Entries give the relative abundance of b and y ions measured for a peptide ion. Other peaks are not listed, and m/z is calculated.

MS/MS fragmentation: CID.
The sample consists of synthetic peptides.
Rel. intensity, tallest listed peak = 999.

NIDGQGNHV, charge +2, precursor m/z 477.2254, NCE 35
(228.13,375) b(2)
(255.15,45) y(2)
(343.16,238) b(3)
(363.66,11) y(7)^2
(369.19,57) y(3)
(400.18,91) b(4)
(418.69,193) b(8)^2
(426.21,545) y(4)
(528.24,114) b(5)
(554.27,68) y(5)
(585.26,23) b(6)
(611.29,340) y(6)
(699.31,23) b(7)
(726.32,999) y(7)
(836.36,23) b(8)

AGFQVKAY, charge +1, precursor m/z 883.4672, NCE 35
(276.13,70) b(3)
(381.21,140) y(3)
(404.19,100) b(4)
(480.28,80) y(4)
(503.26,430) b(5)
(608.34,20) y(5)
(631.36,170) b(6)
(702.39,999) b(7)
(755.41,20) y(6)

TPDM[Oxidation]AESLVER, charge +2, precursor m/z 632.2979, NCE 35
(199.11,40) b(2)
(304.16,120) y(2)
(314.13,80) b(3)
(403.23,180) y(3)
(461.17,90) b(4)
(475.73,30) y(8)^2
(516.31,120) y(4)
(532.21,90) b(5)
(533.25,130) y(9)^2
(581.77,999) y(10)^2
(603.35,440) y(5)
(661.25,100) b(6)
(732.39,440) y(6)
(748.28,20) b(7)
(803.43,589) y(7)
(861.37,30) b(8)
(950.46,200) y(8)
(960.43,50) b(9)
(1065.49,260) y(9)
(1089.48,40) b(10)
(1162.54,10) y(10)

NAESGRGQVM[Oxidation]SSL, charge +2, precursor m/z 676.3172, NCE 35
(219.13,57) y(2)
(306.17,132) y(3)
(315.13,113) b(3)
(400.69,38) b(8)^2
(402.16,57) b(4)
(447.23,38) y(8)^2
(450.22,57) b(9)^2
(453.20,396) y(4)
(459.18,38) b(5)
(519.26,94) y(10)^2
(523.74,358) b(10)^2
(552.27,415) y(5)
(567.25,754) b(11)^2
(583.78,547) y(11)^2
(610.77,641) b(12)^2
(615.28,245) b(6)
(619.30,226) y(12)^2
(737.35,113) y(7)
(800.36,396) b(8)
(893.45,94) y(8)
(899.43,999) b(9)
(950.47,226) y(9)
(1037.50,452) y(10)
(1046.47,565) b(10)
(1133.50,151) b(11)
(1166.55,113) y(11)

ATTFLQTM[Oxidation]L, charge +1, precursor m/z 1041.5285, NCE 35
(380.18,107) y(3)
(508.24,571) y(4)
(534.29,250) b(5)
(621.33,731) y(5)
(662.35,624) b(6)
(763.40,820) b(7)
(768.40,321) y(6)
(869.44,268) y(7)
(910.43,999) b(8)
(970.49,36) y(8)